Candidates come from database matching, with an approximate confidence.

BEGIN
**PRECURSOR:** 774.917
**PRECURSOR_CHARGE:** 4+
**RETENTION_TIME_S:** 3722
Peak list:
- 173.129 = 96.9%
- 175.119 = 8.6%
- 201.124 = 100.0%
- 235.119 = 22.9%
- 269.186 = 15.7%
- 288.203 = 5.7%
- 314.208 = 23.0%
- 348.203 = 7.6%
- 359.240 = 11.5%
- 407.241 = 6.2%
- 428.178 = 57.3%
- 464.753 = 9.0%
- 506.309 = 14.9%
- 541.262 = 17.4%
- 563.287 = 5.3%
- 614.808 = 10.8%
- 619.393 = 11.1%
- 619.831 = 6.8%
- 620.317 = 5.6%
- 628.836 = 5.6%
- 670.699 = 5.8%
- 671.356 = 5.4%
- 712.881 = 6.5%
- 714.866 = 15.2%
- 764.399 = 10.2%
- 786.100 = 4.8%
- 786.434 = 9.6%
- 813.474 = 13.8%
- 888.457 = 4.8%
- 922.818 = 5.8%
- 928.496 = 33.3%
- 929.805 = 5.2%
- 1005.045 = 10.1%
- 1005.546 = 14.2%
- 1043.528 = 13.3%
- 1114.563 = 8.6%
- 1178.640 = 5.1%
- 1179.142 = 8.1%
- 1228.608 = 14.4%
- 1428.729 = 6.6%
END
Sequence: SLLPSQDPHLPLASLVSINADN[Deamidated]GHLFALR
ID confidence: 99%
Other possibilities: -
Monoisotopic mass: 3095.6404 Da; Share of listed intensity explained: 87%; Backbone bonds with an ion: 17 of 28; Precursor neutral mass: 3095.639 Da
Annotated peaks: 175.119 -> y1; 288.203 -> y2; 359.240 -> y3; 506.309 -> y4; 619.393 -> y5; 813.474 -> y7; 407.241 -> y7++; 928.496 -> y8; 464.753 -> y8++; 1043.528 -> y9; 1114.563 -> y10; 1228.608 -> y11; 614.808 -> y11++; 671.356 -> y12++; 1428.729 -> y13; 714.866 -> y13++; 764.399 -> y14++; 1005.045 -> y19++; 1178.640 -> y22++; 786.100 -> y22+++; 201.124 -> b2; 314.208 -> b3; 173.129 -> a2; 235.119 -> int. PH; 348.203 -> int. PHL; 428.178 -> int. PSQD; 786.434 -> y22+++ M+1; 1005.546 -> y19++ M+1; 1179.142 -> y22++ M+1

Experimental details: The sample under study is from Homo sapiens. The fragments were produced by HCD.